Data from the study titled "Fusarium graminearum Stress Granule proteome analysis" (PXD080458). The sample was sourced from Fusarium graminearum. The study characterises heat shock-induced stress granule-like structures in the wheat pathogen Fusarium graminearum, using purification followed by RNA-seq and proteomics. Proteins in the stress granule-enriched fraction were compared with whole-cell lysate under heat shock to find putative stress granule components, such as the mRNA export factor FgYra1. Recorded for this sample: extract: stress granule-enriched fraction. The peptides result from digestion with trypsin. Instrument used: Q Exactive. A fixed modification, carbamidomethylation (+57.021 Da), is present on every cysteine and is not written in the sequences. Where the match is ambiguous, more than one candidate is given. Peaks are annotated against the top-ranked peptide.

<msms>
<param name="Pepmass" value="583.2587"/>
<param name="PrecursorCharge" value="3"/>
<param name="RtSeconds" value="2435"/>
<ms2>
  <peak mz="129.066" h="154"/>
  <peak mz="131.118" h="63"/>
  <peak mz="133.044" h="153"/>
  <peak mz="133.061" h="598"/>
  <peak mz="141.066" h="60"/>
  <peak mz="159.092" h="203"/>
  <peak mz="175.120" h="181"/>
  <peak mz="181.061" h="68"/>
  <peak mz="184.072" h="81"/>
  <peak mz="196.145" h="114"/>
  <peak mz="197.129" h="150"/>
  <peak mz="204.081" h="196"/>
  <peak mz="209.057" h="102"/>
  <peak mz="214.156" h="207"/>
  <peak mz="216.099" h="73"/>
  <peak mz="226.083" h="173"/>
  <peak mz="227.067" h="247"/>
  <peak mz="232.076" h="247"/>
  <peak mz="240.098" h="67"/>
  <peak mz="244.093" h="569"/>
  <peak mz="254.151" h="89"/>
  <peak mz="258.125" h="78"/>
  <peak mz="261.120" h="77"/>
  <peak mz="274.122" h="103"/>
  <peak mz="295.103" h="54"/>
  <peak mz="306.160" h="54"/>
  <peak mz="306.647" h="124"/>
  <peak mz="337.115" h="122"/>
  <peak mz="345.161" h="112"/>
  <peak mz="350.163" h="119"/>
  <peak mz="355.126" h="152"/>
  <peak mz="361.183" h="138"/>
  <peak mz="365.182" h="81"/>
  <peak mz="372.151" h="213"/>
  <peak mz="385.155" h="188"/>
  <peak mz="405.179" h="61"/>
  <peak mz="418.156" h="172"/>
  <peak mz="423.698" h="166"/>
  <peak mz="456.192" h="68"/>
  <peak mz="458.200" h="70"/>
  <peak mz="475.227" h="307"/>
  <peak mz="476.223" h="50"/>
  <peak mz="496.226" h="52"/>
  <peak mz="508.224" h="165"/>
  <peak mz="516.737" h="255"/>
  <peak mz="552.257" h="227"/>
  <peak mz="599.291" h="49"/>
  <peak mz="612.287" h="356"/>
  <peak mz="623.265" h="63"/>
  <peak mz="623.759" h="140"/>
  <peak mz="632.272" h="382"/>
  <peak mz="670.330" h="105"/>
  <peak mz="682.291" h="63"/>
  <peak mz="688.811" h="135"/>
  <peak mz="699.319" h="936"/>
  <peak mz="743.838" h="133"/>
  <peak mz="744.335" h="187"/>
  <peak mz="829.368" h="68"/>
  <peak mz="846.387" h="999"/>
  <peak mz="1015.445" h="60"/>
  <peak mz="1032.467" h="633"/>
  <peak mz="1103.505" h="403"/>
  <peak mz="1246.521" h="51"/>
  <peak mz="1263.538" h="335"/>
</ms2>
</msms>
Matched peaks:
mz,ion
175.120,y1
361.183,y3
475.227,y4
612.287,y5
306.647,y5++
699.319,y6
350.163,y6++
846.387,y7
423.698,y7++
1032.467,y8
516.737,y8++
1103.505,y9
552.257,y9++
1263.538,y10
632.272,y10++
688.811,y11++
244.093,b2
372.151,b3
458.200,y4-NH3
682.291,y6-NH3
829.368,y7-NH3
1015.445,y8-NH3
508.224,y8-NH3++
623.265,y10-H2O++
623.759,y10-NH3++
743.838,y12-H2O++
744.335,y12-NH3++
226.083,b2-H2O
227.067,b2-NH3
355.126,b3-NH3
216.099,a2
204.081,CA-CO internal
232.076,CA internal
258.125,AW internal
274.122,IC internal
345.161,ICA internal
418.156,CAW internal
133.044,immonium C(cam)
159.092,immonium W
Ranking:
1. DQQICAWFSHNGER (prob. 99%)
Monoisotopic mass: 1746.7533 Da
Precursor error: +0.6 ppm
Bonds covered: 11 of 13
Organism: Gibberella zeae
Observed mass: 1746.754 Da
Residues whose order the peaks leave open: D1-Q2, G12-E13